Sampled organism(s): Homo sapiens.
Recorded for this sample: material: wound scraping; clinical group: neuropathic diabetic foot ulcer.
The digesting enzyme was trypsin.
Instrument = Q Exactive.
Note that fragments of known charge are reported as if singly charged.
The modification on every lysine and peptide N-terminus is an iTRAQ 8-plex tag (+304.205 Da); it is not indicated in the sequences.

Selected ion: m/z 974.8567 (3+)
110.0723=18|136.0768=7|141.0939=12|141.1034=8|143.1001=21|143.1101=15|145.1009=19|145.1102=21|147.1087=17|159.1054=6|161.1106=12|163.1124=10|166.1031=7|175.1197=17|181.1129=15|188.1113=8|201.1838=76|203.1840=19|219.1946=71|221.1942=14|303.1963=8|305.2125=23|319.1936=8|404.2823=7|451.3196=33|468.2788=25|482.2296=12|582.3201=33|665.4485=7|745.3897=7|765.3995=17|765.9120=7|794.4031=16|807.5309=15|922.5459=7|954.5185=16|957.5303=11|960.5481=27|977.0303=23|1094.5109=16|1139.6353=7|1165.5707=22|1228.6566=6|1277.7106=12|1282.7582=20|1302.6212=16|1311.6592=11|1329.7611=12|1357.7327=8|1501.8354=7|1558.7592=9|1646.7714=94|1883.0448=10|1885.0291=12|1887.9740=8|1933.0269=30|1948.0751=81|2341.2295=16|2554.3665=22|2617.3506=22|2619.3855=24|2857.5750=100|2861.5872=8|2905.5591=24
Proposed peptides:
- YNPDESSKPNM(+15.99)IDAATLK | 80%
- YNPDESSKP(+15.99)NMIDAATLK | 10%
Protein: Fibrinogen gamma chain (FGG, P02679); Position in protein: 94-111; Taxon: Homo sapiens
Assigned peaks (best match):
451.3196	y1
665.4485	y3
807.5309	y5
922.5459	y6
2341.2295	y16
468.2788	b1
582.3201	b2
794.4031	b4
765.3995	b8²⁺
1887.9740	b11
136.0768	immonium Y
305.2125	intact tag